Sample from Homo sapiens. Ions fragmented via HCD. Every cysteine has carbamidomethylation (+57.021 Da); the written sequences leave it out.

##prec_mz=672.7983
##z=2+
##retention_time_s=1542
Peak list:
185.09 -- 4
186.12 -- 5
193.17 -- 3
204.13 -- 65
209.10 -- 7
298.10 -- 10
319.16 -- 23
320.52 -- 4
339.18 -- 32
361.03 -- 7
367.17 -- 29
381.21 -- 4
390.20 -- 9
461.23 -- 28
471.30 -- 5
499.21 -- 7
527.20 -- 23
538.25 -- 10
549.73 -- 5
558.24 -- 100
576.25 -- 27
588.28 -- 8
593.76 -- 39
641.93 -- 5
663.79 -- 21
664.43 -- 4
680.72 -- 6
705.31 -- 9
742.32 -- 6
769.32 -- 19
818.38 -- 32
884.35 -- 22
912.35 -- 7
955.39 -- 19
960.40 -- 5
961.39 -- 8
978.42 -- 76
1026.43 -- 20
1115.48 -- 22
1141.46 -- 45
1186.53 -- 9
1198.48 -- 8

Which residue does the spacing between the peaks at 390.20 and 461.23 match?
That is a gap of 71.03, so it matches alanine (A) (residue mass 71.04).

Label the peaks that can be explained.
186.12 = y2-H2O, 204.13 = y2, 209.10 = int(AH), 298.10 = int(HC), 319.16 = y3, 339.18 = a4, 367.17 = b4, 390.20 = y4, 461.23 = y5, 499.21 = a5, 527.20 = b5, 549.73 = y10-NH3 2+, 558.24 = y10 2+, 593.76 = y11 2+, 663.79 = precursor-H2O 2+, 705.31 = y7, 769.32 = b7, 818.38 = y8, 884.35 = b8, 955.39 = b9, 961.39 = y9-NH3, 978.42 = y9, 1026.43 = b10, 1115.48 = y10, 1141.46 = b11, 1198.48 = b12

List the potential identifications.
SAAHCLEDAADGK, firm